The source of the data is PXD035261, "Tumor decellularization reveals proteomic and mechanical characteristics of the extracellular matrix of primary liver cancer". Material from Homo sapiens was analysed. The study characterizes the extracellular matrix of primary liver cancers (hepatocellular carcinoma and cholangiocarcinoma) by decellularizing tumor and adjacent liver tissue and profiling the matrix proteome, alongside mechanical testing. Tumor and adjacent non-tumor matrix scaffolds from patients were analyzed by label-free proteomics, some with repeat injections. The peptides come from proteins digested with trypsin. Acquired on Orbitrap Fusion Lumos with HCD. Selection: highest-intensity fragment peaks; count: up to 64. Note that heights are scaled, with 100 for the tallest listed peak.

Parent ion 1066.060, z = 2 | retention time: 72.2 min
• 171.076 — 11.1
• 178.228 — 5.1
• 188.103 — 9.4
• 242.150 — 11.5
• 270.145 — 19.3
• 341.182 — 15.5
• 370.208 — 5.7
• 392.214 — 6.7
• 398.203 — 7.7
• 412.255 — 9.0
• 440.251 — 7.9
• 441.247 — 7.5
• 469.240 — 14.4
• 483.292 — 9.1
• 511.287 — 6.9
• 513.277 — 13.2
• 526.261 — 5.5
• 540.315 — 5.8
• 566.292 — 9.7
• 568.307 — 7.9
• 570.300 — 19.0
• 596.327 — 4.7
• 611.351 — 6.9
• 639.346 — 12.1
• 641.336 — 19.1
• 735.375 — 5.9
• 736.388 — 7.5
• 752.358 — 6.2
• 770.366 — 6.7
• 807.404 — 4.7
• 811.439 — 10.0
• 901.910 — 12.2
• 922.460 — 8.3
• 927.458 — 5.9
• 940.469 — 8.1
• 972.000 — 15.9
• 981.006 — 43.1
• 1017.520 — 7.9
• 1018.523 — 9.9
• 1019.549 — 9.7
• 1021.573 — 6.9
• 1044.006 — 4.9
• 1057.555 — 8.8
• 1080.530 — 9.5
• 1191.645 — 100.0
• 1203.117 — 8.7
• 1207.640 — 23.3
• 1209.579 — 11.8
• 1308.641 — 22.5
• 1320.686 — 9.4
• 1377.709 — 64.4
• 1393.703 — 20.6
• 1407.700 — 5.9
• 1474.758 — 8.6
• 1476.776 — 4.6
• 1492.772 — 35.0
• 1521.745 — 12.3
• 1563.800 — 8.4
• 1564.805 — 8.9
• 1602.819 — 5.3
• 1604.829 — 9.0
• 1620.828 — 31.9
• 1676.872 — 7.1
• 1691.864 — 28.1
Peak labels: 513.277 = y5, 570.300 = y6 +G, 641.336 = y7 +A, 811.439 = y9 +GI, 1207.640 = y13, 1393.703 = y15 +GE, 1492.772 = y16 +V, 1563.800 = y17 +A, 1620.828 = y18 +G, 1691.864 = y19 +A, 981.006 = y22²⁺ +P[Oxidation]GV, 341.182 = b4, 440.251 = b5 +V, 511.287 = b6 +A, 568.307 = b7 +G, 639.346 = b8 +A, 1320.686 = b15, 1377.709 = b16 +G, 1474.758 = y16-H2O, 1602.819 = y18-H2O, 972.000 = y22-H2O²⁺, 412.255 = a5, 483.292 = a6, 540.315 = a7, 611.351 = a8, 1057.555 = prec-NH3²⁺, 171.076 = internal-P[Oxidation]G, 242.150 = internal-GIA, 270.145 = internal-P[Oxidation]GV, 398.203 = internal-P[Oxidation]GVAG, 469.240 = internal-P[Oxidation]GVAGA, 1564.805 = y17 iso1
Candidate sequences:
  GLP[Oxidation]GVAGAVGEP[Oxidation]GP[Oxidation]LGIAGPP[Oxidation]GAR, 70%
Precursor neutral mass: 2130.105 Da